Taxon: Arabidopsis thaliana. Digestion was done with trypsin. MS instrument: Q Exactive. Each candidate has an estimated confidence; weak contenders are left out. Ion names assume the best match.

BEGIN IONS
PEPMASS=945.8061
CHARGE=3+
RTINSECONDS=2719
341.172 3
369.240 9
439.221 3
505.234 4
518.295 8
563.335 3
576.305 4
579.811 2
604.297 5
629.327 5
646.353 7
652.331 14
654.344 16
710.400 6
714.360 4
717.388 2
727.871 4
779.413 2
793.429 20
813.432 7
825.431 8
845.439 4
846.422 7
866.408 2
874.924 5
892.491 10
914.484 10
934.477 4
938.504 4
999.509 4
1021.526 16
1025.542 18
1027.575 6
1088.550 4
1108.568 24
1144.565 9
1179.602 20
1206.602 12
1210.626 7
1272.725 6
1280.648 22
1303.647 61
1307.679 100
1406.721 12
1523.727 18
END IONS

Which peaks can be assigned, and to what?
518.30  y6
646.35  y7
793.43  y8
892.49  y9
1021.53  y10
1108.57  y11
1179.60  y12
1280.65  y13
1523.73  y16
846.42  y18^2
874.92  y19^2
505.23  b4
604.30  b5
717.39  b6
845.44  b7
1144.57  b11
629.33  y7-NH3
866.41  y19-NH3^2
576.31  a5

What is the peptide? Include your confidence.
LFEDVLQNGAGPAN[Deamidated]GATASEVFQSLGGGK (0.95)

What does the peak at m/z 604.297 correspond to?
The signal at m/z 604.297 is annotated b5: the first 5 residues (LFEDV), charge 1+.

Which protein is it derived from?
Protein TIC 40, chloroplastic (TIC40, Q9FMD5), residues 266 to 294; number of other genes with the same peptide: 2.

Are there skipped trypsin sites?
No site was missed.